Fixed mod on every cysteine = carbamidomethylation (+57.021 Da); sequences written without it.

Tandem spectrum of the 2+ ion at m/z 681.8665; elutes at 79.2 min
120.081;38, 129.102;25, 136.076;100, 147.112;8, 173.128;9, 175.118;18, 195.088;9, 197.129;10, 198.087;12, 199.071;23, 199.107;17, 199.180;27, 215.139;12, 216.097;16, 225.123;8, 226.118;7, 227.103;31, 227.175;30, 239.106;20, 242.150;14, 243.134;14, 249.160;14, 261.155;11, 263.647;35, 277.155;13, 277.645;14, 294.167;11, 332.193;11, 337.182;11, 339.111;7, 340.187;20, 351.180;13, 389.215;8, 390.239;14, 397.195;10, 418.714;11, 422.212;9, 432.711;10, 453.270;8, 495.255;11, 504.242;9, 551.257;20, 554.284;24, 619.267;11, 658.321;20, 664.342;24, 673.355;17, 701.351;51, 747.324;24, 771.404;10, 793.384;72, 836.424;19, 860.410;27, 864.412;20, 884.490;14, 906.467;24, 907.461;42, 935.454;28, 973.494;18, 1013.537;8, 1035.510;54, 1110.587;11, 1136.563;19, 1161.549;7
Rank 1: LLYLLQDDVDR
Probability: 99%
Not ruled out: none in contention
Mods: none; Formula: C61H99N15O20; Calculated monoisotopic mass: 1361.7191 Da; Explained intensity: 25%; Cleavages seen: 8 of 10; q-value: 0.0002; Source protein: DNA-dependent protein kinase catalytic subunit (PRKDC, P78527); Protein's organism: Homo sapiens
Assigned peaks: 136.076 -> immonium Y, 175.118 -> y1, 199.180 -> a2, 227.175 -> b2, 389.215 -> y3, 390.239 -> b3, 504.242 -> y4, 619.267 -> y5, 673.355 -> prec-NH3++, 747.324 -> y6, 860.410 -> y7, 973.494 -> y8, 1136.563 -> y9

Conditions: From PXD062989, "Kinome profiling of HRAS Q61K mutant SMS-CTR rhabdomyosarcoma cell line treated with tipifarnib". The origin of the sample is Homo sapiens. Recorded for this sample: strain: SMS-CTR; material: rhabdomyosarcoma cell line; genotype: HRAS Q61K mutant; extract: multiplexed kinase inhibitor bead enrichment. Digestion was done with trypsin. Acquisition details: instrument Q Exactive HF, fragmentation HCD.